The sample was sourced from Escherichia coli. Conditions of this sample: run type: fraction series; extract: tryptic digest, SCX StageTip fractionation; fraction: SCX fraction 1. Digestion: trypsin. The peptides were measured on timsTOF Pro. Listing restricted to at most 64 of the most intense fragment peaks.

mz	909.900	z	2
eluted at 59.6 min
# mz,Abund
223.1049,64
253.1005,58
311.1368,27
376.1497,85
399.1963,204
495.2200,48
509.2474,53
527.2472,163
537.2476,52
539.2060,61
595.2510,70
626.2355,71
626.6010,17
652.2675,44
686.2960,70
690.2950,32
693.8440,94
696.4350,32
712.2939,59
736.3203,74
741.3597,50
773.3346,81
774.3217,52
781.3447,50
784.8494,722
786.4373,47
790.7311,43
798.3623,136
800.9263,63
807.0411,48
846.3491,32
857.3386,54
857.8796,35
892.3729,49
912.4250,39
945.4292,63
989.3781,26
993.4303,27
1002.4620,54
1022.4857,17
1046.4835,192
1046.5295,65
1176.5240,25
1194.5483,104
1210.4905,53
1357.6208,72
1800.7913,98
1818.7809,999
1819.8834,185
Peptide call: YSPDYFTFGDVQHDK, probability 0.99
Modifications: none
Monoisotopic mass: 1817.7897 Da
Explained intensity: 59%
Bonds covered: 9 of 14
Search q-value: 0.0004
From protein: Glucans biosynthesis protein G (mdoG, P67556)
Protein positions: 108-122
Species: Escherichia coli
Order not shown by the fragments: Y1-S2, D4-Y5, D10-V11, H13-K15
Fragment ions: {"223.1049": "a2", "399.1963": "y3", "509.2474": "y4-H2O", "527.2472": "y4", "626.2355": "b5", "736.3203": "y12 2+", "741.3597": "y6", "781.3447": "y7-NH3", "784.8494": "y13 2+", "798.3623": "y7", "945.4292": "y8", "1046.4835": "y9", "1176.5240": "y10-NH3", "1818.7809": "parent"}